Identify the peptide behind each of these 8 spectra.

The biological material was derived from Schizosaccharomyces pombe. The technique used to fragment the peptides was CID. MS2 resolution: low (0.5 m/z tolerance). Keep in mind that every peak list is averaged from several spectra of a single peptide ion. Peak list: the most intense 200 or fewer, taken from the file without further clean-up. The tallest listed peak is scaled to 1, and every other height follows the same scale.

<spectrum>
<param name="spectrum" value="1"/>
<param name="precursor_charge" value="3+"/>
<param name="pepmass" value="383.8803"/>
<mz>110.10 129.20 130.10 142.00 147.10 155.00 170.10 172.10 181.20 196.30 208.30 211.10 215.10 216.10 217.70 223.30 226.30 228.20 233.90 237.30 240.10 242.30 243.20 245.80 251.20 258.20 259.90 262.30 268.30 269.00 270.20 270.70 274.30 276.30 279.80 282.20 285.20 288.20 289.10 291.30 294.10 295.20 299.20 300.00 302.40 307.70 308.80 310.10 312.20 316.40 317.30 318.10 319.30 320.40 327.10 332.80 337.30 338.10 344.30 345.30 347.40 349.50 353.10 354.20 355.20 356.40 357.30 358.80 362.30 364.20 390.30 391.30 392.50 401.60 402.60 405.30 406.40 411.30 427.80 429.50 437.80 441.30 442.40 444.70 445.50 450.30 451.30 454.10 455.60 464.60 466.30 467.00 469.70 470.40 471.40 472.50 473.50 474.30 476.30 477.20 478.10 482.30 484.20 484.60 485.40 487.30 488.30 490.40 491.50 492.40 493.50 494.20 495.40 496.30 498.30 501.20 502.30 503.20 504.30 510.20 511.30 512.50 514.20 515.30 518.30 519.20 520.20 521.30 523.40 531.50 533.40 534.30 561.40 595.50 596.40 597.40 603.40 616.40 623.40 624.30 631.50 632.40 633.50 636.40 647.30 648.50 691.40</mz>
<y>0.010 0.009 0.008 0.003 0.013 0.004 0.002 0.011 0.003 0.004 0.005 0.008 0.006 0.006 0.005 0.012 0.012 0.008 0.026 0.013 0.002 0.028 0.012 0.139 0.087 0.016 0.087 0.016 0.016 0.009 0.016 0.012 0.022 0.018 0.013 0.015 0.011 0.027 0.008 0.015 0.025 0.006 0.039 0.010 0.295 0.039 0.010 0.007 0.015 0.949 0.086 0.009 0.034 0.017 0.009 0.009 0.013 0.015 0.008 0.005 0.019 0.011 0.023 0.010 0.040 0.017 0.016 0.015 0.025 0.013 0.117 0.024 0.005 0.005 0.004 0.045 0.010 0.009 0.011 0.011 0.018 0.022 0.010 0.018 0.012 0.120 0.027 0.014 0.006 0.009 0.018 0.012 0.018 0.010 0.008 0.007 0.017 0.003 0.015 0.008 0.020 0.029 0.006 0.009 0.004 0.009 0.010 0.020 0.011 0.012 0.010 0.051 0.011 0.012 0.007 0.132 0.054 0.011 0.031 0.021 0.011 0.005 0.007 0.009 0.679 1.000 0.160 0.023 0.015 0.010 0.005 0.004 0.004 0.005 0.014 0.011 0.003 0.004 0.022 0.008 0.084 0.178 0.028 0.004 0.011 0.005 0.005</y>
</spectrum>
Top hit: IHPGLLENEK (99%)
Modifications: none
Order not shown by the fragments: I1-H2, P3-G4, N8-K10
Peak assignments: 390.30 y3 +NEK, 632.40 y5 +LE, 450.30 y8^2+ +PGL, 251.20 b2 +IH, 405.30 b4 +PG, 518.30 b5 +L, 259.90 b5^2+, 631.50 b6 +L, 316.40 b6^2+, 501.20 y4-H2O, 519.20 y4 or y9^2+, 391.30 y3 isotope, 406.40 b4 isotope, 633.50 y5 isotope

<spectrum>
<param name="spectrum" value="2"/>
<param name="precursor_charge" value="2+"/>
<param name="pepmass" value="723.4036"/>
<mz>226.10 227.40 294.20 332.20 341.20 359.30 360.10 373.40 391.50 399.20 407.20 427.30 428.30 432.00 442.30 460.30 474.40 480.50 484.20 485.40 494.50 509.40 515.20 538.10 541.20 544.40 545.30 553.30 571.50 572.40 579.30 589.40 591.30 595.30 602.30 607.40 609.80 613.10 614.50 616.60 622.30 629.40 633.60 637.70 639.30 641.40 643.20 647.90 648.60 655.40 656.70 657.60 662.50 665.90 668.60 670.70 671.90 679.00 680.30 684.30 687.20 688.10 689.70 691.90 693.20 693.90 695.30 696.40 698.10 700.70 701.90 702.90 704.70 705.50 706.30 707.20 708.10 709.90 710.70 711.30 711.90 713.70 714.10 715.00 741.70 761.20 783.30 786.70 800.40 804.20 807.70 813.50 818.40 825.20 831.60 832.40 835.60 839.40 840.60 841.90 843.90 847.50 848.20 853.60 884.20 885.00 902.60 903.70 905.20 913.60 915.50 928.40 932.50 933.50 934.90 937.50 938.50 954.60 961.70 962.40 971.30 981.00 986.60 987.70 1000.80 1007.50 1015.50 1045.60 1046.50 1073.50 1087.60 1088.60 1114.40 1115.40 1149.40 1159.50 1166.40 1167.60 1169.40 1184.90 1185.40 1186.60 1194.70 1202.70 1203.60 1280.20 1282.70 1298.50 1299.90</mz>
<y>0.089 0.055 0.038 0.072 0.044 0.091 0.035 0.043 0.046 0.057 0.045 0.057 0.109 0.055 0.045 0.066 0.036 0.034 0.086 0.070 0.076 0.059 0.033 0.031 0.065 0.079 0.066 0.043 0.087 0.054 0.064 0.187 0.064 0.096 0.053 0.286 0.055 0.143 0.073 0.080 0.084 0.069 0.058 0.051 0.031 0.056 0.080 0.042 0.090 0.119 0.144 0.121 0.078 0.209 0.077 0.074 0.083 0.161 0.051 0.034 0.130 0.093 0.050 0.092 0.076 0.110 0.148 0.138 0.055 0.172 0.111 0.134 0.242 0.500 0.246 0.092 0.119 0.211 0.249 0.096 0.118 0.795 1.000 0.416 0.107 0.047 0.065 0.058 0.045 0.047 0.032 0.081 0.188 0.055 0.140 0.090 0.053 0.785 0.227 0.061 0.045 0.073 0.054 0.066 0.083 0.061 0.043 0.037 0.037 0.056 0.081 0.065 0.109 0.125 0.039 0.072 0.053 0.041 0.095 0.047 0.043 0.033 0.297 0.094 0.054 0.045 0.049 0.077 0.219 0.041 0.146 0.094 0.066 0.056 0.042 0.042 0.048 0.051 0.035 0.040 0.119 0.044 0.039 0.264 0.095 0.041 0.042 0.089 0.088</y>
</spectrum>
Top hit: DKDTFPVVLVANK (99%)
Modifications: none
Order not shown by the fragments: P6-V8, A11-N12
Peak assignments: 332.20 y3 +ANK, 544.40 y5 +LV, 839.40 y8 +PVV, 986.60 y9 +F, 1087.60 y10 +T, 1202.70 y11 +D, 665.90 y12^2+ +K, 359.30 b3 +DKD, 460.30 b4 +T, 607.40 b5 +F, 902.60 b8 +PVV, 1015.50 b9 +L, 1299.90 b12 +VAN, 226.10 b2-H2O, 341.20 b3-H2O, 442.30 b4-H2O, 589.40 b5-H2O, 1167.60 b11-H2O, 1282.70 b12-NH3, 579.30 a5, 714.10 prec-H2O^2+, 840.60 y8 isotope, 987.70 y9 isotope, 1088.60 y10 isotope, 1203.60 y11 isotope

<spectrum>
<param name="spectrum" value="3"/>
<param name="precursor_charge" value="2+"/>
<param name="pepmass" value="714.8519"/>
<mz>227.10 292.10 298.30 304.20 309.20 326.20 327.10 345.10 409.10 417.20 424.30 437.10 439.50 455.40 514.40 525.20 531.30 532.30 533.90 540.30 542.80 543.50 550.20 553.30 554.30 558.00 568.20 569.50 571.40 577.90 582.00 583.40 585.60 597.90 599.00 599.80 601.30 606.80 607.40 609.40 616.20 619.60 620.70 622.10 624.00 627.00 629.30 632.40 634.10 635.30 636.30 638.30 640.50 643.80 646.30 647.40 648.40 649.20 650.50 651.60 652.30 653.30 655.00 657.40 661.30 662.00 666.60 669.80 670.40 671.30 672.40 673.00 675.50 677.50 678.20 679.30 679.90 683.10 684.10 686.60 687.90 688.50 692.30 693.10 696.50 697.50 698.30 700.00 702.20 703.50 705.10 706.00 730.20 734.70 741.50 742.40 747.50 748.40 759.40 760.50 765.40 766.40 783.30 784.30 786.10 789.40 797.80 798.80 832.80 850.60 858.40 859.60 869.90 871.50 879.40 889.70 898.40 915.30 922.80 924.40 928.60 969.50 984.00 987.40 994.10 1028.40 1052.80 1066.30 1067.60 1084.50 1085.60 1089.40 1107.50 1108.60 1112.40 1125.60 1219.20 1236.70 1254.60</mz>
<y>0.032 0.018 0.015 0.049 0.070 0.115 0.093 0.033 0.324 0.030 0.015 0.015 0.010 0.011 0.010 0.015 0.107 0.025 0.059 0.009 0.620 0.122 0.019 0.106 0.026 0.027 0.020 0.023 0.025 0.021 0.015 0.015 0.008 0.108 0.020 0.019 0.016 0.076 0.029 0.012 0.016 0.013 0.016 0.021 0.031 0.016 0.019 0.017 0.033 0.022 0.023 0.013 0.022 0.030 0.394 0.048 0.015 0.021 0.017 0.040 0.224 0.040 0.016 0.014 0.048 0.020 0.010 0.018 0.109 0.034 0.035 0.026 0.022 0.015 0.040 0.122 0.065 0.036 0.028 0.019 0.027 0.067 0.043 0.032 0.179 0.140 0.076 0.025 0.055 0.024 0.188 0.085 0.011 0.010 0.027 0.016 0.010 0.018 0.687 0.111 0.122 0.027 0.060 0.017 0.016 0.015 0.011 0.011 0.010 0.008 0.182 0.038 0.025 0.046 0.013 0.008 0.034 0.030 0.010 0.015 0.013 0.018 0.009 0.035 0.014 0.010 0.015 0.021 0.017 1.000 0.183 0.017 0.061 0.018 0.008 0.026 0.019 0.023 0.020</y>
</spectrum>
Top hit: ESQPEVLDNLER (99%)
Modifications: none
Order not shown by the fragments: E1-S2, P4-E5
Peak assignments: 304.20 y2 +ER, 417.20 y3 +L, 531.30 y4 +N, 646.30 y5 +D, 759.40 y6 +L, 858.40 y7 +V, 1084.50 y9 +PE, 542.80 y9^2+, 606.80 y10^2+ +Q, 345.10 b3 +ESQ, 670.40 b6 +PEV, 783.30 b7 +L, 898.40 b8 +D, 1125.60 b10 +NL, 1254.60 b11 +E, 597.90 y10-H2O^2+, 553.30 b5-H2O, 652.30 b6-H2O, 765.40 b7-H2O, 1107.50 b10-H2O, 532.30 y4 isotope, 647.40 y5 isotope, 671.30 b6 isotope, 760.50 y6 isotope, 784.30 b7 isotope, 859.60 y7 isotope, 1085.60 y9 isotope

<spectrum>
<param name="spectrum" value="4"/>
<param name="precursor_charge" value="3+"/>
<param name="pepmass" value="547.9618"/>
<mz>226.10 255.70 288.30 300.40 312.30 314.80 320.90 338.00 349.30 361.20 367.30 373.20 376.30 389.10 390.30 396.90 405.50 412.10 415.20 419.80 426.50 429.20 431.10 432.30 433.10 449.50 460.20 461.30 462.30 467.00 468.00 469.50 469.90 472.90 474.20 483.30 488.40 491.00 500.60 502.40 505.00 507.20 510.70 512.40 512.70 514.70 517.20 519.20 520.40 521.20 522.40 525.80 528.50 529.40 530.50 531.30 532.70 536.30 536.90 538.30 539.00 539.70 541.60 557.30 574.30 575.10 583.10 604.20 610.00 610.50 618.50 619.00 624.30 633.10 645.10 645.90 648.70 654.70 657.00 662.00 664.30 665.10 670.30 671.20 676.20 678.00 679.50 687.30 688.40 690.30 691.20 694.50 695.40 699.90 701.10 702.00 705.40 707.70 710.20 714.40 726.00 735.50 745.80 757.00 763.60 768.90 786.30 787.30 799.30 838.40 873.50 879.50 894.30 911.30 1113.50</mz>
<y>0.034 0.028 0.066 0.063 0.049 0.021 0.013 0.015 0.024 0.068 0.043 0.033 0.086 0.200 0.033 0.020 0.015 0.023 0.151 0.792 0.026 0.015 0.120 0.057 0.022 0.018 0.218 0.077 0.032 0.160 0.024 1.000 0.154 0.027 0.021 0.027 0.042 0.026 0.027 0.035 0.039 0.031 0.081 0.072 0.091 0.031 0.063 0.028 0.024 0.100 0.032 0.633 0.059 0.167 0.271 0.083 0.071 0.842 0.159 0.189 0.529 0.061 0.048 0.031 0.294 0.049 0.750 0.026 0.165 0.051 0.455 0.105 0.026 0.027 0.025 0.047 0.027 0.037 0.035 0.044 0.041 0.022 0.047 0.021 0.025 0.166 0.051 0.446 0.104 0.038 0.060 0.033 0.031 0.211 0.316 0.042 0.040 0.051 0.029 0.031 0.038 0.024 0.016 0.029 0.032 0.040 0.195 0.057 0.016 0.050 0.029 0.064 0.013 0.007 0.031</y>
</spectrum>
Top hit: ENYANLVSQLHVVR (99%)
Modifications: none
Order not shown by the fragments: E1-N2, L10-H11, V12-R14
Peak assignments: 373.20 y3 +VVR, 376.30 y6^2+ +QLH, 838.40 y7 +S, 419.80 y7^2+, 469.50 y8^2+ +V, 525.80 y9^2+ +L, 583.10 y10^2+ +N, 618.50 y11^2+ +A, 699.90 y12^2+ +Y, 467.00 y12^3+, 705.40 b6, 510.70 b9^2+ +VSQ, 687.30 b6-H2O, 786.30 b7-H2O, 389.10 b3-H2O or y10^3+, 460.20 b4-H2O or y8-H2O^2+, 688.40 b6-H2O isotope, 787.30 b7-H2O isotope

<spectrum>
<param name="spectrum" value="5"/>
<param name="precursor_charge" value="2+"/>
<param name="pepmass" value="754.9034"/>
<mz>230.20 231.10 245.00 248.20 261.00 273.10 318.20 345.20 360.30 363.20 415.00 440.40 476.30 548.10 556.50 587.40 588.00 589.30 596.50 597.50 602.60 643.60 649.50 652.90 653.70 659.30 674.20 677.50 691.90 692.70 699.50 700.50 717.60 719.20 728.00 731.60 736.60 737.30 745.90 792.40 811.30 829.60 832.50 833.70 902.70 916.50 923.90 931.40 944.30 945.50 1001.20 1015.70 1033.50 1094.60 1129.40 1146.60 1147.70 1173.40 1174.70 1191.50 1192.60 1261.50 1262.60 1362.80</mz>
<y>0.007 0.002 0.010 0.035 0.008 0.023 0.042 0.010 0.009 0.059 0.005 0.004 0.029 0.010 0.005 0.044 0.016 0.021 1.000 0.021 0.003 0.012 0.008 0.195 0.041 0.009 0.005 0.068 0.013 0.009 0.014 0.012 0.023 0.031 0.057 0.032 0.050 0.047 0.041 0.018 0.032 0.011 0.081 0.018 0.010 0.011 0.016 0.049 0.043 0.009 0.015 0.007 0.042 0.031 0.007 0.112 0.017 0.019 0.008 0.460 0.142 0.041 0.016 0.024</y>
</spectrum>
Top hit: GFLPYVDQLLDTK (99%)
Modifications: none
Order not shown by the fragments: G1-F2, D7-Q8
Peak assignments: 248.20 y2 +TK, 363.20 y3 +D, 476.30 y4 +L, 589.30 y5 +L, 832.50 y7 +DQ, 931.40 y8 +V, 1094.60 y9 +Y, 1191.50 y10 +P, 596.50 y10^2+, 652.90 y11^2+ +L, 318.20 b3 +GFL, 677.50 b6 +PYV, 1033.50 b9 +DQL, 1146.60 b10 +L, 1362.80 b12 +DT, 587.40 y10-H2O^2+, 745.90 prec-H2O^2+, 1147.70 b10 isotope, 1192.60 y10 isotope

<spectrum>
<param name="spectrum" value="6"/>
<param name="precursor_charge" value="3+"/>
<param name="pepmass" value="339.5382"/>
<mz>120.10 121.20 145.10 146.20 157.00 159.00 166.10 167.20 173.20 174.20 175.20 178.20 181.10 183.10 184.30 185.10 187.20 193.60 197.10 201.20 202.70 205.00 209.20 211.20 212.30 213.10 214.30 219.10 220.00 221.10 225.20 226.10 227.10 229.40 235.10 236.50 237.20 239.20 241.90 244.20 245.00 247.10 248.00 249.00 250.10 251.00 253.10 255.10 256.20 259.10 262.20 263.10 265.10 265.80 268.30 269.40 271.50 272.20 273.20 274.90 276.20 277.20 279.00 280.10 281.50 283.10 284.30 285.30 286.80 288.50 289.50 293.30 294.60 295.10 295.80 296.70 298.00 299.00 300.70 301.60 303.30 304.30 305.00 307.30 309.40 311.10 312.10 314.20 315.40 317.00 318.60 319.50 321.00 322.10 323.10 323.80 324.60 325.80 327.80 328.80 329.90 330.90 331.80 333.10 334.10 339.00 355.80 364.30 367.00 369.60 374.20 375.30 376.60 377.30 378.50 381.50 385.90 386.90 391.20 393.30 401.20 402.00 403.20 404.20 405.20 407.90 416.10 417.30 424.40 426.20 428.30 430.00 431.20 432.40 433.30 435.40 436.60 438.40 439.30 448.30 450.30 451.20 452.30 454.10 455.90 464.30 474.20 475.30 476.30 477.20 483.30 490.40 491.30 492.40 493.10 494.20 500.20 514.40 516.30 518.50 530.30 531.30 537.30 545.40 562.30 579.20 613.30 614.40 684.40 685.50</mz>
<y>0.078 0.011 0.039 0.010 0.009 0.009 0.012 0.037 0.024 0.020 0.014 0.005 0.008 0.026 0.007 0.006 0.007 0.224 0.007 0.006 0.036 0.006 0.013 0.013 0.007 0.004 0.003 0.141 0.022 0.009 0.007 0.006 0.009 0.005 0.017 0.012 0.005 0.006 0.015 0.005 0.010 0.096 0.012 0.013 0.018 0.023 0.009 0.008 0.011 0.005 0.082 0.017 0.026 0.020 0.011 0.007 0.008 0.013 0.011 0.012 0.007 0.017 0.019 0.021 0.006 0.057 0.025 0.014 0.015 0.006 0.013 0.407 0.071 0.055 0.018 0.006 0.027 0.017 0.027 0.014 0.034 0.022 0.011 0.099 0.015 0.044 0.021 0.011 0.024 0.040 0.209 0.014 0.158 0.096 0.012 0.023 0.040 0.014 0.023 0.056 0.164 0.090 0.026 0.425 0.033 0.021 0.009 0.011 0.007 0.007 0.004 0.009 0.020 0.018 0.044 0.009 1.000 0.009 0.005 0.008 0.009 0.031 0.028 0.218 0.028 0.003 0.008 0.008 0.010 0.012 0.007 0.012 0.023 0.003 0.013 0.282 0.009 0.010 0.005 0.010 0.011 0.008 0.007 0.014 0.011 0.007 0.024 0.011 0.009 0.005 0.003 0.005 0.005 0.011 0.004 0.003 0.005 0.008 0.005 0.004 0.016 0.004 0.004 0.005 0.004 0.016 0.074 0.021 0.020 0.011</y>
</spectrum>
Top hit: FVRPIAASR (99%)
Modifications: none
Order not shown by the fragments: R3-I5, S8-R9
Peak assignments: 262.20 y2 +SR, 333.10 y3 +A, 404.20 y4 +A, 385.90 y7^2+ +RPI, 435.40 y8^2+ +V, 247.10 b2 +FV, 613.30 b5 +RPI, 307.30 b5^2+, 219.10 a2, 405.20 y4 isotope

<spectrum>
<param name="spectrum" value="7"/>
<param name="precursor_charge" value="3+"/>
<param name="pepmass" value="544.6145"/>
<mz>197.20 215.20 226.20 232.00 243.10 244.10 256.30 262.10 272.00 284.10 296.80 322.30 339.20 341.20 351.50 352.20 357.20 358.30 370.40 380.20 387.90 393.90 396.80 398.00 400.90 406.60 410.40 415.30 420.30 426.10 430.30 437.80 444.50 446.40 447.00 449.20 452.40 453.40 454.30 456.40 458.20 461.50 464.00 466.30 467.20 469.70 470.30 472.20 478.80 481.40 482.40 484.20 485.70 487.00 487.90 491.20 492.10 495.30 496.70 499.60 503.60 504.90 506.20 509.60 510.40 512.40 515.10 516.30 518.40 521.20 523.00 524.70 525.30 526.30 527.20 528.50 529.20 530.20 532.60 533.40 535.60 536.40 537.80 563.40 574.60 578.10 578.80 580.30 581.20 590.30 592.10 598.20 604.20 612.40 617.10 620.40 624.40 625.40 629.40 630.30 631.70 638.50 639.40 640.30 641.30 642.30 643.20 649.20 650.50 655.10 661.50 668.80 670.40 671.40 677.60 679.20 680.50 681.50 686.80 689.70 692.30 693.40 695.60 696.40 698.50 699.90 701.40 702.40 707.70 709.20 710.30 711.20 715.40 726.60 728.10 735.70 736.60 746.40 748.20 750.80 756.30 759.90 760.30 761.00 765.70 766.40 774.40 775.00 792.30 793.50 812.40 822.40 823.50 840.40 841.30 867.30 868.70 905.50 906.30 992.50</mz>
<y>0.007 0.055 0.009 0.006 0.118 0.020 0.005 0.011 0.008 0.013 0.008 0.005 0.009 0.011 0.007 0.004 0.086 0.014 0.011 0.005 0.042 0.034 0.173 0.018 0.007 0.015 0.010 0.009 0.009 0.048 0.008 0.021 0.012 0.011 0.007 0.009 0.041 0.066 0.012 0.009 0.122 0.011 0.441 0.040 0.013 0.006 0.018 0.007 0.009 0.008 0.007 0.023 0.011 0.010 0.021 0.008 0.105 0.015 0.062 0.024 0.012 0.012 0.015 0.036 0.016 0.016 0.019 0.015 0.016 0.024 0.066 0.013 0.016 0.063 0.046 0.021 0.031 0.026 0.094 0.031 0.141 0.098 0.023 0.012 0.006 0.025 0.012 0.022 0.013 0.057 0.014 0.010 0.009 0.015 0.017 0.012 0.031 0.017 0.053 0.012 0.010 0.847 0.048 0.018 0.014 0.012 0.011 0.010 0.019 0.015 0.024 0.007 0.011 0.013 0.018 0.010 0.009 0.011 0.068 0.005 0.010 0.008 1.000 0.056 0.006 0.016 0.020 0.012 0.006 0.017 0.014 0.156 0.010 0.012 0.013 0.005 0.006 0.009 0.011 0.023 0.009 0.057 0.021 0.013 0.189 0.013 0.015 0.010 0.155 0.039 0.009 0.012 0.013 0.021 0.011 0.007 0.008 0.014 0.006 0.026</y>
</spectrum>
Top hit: IENPWSIPATGPHGR (99%)
Modifications: none
Order not shown by the fragments: P4-W5, P8-A9, T10-G11, P12-R15
Peak assignments: 466.30 y4, 624.40 y6 +TG, 792.30 y8 +PA, 396.80 y8^2+, 453.40 y9^2+ +I, 992.50 y10 +S, 496.70 y10^2+, 638.50 y12^2+ +PW, 695.60 y13^2+ +N, 464.00 y13^3+, 759.90 y14^2+ +E, 243.10 b2 +IE, 357.20 b3 +N, 840.40 b7, 358.30 b3 isotope, 467.20 y4 isotope, 841.30 b7 isotope

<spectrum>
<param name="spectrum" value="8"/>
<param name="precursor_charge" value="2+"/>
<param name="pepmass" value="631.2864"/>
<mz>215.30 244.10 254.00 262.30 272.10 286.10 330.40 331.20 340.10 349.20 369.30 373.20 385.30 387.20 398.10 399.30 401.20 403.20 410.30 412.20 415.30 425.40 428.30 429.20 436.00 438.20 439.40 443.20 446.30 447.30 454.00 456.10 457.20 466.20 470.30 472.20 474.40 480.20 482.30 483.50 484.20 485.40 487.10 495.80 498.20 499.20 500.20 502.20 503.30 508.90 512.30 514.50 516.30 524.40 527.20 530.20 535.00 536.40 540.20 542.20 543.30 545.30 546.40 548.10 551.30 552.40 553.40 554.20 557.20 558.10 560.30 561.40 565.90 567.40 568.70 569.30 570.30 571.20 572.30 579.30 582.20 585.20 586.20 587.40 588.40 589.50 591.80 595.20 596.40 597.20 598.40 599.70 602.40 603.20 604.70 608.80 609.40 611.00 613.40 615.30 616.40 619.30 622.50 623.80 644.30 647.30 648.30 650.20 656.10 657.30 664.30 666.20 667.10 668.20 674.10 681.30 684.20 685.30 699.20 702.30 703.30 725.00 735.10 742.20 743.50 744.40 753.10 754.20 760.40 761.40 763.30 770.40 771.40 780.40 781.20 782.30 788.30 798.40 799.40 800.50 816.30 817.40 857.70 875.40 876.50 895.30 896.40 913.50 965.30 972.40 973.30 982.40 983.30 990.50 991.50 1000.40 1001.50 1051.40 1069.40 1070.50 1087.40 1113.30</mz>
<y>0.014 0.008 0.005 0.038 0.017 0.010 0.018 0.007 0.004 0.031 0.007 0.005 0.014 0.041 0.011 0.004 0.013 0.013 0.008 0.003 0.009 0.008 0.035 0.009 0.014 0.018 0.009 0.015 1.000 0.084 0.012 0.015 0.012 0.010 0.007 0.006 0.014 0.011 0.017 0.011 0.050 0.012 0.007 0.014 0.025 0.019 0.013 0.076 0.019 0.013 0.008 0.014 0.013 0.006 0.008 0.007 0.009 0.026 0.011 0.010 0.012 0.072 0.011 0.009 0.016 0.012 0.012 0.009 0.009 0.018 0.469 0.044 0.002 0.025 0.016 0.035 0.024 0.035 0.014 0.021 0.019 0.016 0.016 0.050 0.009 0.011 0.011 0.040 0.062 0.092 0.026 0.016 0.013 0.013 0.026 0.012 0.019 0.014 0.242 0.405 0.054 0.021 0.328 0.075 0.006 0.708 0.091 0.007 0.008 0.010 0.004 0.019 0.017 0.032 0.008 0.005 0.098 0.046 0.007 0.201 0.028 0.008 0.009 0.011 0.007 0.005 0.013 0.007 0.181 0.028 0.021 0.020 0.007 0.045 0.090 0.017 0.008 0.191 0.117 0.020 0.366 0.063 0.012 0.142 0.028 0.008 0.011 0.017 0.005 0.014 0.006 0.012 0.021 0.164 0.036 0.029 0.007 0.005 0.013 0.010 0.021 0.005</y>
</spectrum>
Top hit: GDVDDLSNPSSR (99%)
Modifications: none
Order not shown by the fragments: G1-D2
Peak assignments: 262.30 y2 +SR, 349.20 y3 +S, 446.30 y4 +P, 560.30 y5 +N, 647.30 y6 +S, 760.40 y7 +L, 875.40 y8 +D, 990.50 y9 +D, 545.30 y10^2+ +V, 387.20 b4, 502.20 b5 +D, 615.30 b6 +L, 702.30 b7 +S, 816.30 b8 +N, 1000.40 b10 +PS, 1087.40 b11 +S, 428.30 y4-H2O, 484.20 b5-H2O, 597.20 b6-H2O, 684.20 b7-H2O, 798.40 b8-H2O, 622.50 prec-H2O^2+, 429.20 y4-H2O isotope, 447.30 y4 isotope, 485.40 b5-H2O isotope, 503.30 b5 isotope, 561.40 y5 isotope, 616.40 b6 isotope, 648.30 y6 isotope, 685.30 b7-H2O isotope, 703.30 b7 isotope, 761.40 y7 isotope, 799.40 b8-H2O isotope, 817.40 b8 isotope, 876.50 y8 isotope, 991.50 y9 isotope, 1001.50 b10 isotope